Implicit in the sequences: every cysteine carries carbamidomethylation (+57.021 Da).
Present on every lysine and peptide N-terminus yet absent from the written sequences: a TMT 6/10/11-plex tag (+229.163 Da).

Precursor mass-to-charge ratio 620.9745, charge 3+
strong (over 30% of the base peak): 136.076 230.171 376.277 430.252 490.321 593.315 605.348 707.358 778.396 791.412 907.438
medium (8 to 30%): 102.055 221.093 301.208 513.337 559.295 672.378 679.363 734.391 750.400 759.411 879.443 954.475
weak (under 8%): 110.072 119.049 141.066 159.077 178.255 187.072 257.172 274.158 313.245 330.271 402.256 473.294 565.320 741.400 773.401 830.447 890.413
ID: AEYNAEYGEDNK
Assignment confidence: almost certain
PTMs: only the fixed ones
Calculated mass: 1859.8943 Da
Mass error: +3.9 ppm
Intensity explained: 86%
Bonds covered: 11 of 11
Neutral mass: 1859.902 Da
Order taken from the database: none
Peaks accounted for: 102.055 (imm E), 136.076 (imm Y), 159.077 (internal GE-CO), 187.072 (internal GE), 221.093 (internal YG), 230.171 (cleaved tag), 301.208 (b1), 376.277 (y1), 402.256 (a2), 430.252 (b2), 473.294 (y2-NH3), 490.321 (y2), 565.320 (a3), 593.315 (b3), 605.348 (y3), 679.363 (a4), 707.358 (b4), 734.391 (y4), 750.400 (a5), 773.401 (y5-H2O), 778.396 (b5), 791.412 (y5), 879.443 (a6), 890.413 (b6-NH3), 907.438 (b6), 954.475 (y6)

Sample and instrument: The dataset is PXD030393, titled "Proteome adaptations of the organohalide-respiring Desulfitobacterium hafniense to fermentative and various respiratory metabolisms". Organism(s): Desulfitobacterium hafniense DCB-2. Proteins were subjected to digestion with trypsin. Instrument: Orbitrap Fusion Lumos (fragmentation by HCD).